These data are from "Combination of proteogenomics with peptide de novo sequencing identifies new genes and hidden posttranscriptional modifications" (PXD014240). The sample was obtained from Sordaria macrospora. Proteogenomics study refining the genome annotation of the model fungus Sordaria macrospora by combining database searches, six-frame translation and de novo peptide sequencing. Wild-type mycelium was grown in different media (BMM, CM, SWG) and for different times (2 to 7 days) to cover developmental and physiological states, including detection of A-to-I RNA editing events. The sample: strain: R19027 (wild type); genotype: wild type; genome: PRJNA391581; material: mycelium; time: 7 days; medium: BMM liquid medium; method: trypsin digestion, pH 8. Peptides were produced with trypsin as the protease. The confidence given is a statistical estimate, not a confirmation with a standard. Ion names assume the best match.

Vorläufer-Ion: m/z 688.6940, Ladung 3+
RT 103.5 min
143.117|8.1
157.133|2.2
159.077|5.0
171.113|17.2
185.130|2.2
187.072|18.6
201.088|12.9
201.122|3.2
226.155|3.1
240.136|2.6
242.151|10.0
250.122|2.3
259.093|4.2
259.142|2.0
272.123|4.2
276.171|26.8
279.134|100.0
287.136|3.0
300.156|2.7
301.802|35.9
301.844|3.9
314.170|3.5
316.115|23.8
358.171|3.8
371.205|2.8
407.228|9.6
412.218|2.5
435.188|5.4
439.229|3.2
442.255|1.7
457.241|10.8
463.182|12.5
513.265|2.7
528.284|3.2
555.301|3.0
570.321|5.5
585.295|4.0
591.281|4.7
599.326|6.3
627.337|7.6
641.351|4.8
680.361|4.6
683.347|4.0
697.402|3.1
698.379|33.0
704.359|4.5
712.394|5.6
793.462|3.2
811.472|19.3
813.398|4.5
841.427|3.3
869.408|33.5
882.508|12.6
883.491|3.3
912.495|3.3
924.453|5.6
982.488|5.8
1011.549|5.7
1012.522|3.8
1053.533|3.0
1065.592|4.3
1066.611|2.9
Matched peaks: 279.134 -> y2 | 407.228 -> y3 | 683.347 -> y5 | 869.408 -> y7 | 982.488 -> y8 | 1053.533 -> y9 | 171.113 -> b2 | 242.151 -> b3 | 457.241 -> b6 | 570.321 -> b7 | 627.337 -> b8 | 698.379 -> b9 | 811.472 -> b10 | 882.508 -> b11 | 1011.549 -> b12 | 439.229 -> b6-H2O | 680.361 -> b9-H2O | 793.462 -> b10-H2O | 143.117 -> a2 | 157.133 -> AI-CO internal | 159.077 -> AS internal | 185.130 -> AI internal | 187.072 -> GE internal | 201.088 -> AE internal | 226.155 -> KP internal | 259.093 -> EE internal | 272.123 -> AEA internal | 276.171 -> FK internal | 287.136 -> AASG internal | 300.156 -> LGE internal | 314.170 -> IAE internal | 316.115 -> GEE internal | 463.182 -> GEEF internal
Possible identities:
1) VAASGAIGAIAEALGEEFKPY	very high, 99%
Molecular formula: C94H146N22O30
Precursor mass error: +1.3 ppm
Share of listed intensity explained: 75%
Cleavages seen: 14 of 20
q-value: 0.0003
Species: Sordaria macrospora
Observed mass: 2063.060 Da
Cleavage: one end was not made by the enzyme
Stretches of unproven order: V1-A2, S4-A6, G15-E16, E17-F18, P20-Y21